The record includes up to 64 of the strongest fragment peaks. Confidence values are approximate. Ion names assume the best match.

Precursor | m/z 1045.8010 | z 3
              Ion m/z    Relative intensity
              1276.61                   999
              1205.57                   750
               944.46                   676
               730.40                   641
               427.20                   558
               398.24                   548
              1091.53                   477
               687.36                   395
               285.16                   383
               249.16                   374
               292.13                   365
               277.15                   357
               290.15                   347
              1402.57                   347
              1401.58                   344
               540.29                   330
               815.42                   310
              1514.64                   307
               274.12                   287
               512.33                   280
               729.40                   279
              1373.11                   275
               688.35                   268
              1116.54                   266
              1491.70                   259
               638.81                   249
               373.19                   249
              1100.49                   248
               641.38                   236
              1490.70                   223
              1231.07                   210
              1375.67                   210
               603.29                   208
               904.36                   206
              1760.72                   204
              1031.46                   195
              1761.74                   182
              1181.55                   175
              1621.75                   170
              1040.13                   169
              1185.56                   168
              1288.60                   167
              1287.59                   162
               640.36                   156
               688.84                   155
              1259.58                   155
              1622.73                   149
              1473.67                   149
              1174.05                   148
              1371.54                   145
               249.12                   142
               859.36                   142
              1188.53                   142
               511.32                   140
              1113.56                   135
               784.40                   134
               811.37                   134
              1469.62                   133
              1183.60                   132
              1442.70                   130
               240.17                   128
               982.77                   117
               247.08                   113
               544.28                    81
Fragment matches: 290.15: y2, 427.20: y3, 540.29: y4, 687.36: y5, 815.42: y6, 944.46: y7, 1091.53: y8, 1205.57: y9, 603.29: y9 2+, 1276.61: y10, 638.81: y10 2+, 1375.67: y11, 1490.70: y12, 1621.75: y13, 811.37: y13 2+, 1116.54: y19 2+, 1373.11: y23 2+, 292.13: b2, 904.36: b7, 1100.49: b9, 1401.58: b12, 1514.64: b13, 1760.72: b15, 1188.53: y9-NH3, 1259.58: y10-NH3, 1473.67: y12-NH3, 274.12: b2-H2O, 373.19: b3-H2O, 1040.13: precursor-NH3 3+, 247.08: MD internal, 285.16: VAN internal, 1402.57: b12 isotope, 1491.70: y12 isotope
Rank 1: (+43.01)-FTVDC(+57.02)THPVEDGIMDVANFEQFLHDR, probability 80%; else something unlisted, probability 20%
Precursor neutral mass: 3134.381 Da

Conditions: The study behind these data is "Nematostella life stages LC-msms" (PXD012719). Species sampled: Nematostella vectensis. Proteins were cut into peptides with trypsin. Peptides were fragmented with HCD and the spectra were recorded on Q Exactive.